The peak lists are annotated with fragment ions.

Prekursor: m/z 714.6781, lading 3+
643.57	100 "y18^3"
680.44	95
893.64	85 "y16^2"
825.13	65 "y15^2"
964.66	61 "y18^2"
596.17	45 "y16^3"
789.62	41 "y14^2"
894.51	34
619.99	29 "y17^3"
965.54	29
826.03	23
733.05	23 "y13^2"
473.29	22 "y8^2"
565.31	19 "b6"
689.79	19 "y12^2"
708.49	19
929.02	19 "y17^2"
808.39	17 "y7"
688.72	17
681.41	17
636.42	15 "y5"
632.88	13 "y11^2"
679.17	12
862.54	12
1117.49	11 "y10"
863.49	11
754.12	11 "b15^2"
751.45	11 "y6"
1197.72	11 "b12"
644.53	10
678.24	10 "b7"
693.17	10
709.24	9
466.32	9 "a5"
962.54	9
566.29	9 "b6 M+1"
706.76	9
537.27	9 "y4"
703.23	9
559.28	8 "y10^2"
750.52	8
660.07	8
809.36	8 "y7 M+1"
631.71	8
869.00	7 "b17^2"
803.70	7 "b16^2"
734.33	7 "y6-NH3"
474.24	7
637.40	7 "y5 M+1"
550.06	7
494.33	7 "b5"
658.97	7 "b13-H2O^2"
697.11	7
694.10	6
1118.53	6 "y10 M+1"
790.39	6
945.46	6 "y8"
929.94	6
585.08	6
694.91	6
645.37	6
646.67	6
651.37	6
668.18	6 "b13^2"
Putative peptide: TLAAHALSIFGDHGDVMAC(cam)R, 0.99
Chemical formula: C91H144N28O28S2 | Mass error: -1.0 ppm | Intensity explained: 64% | Protein: Pyruvate:ferredoxin oxidoreductase (nifJ, A0AAC9W427) | Protein positions: 115-134 | Organism: Eubacterium limosum | Precursor neutral mass: 2141.012 Da

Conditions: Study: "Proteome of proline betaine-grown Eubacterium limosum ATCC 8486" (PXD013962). The sample was sourced from Eubacterium limosum. Recorded for this sample: strain: ATCC 8486; material: cells; medium: defined medium with 50 mM proline betaine; treatment: growth substrate proline betaine. Proteolysis: trypsin. These spectra were measured on Orbitrap Fusion. Low-resolution MS/MS; allow 0.5 m/z on fragment masses.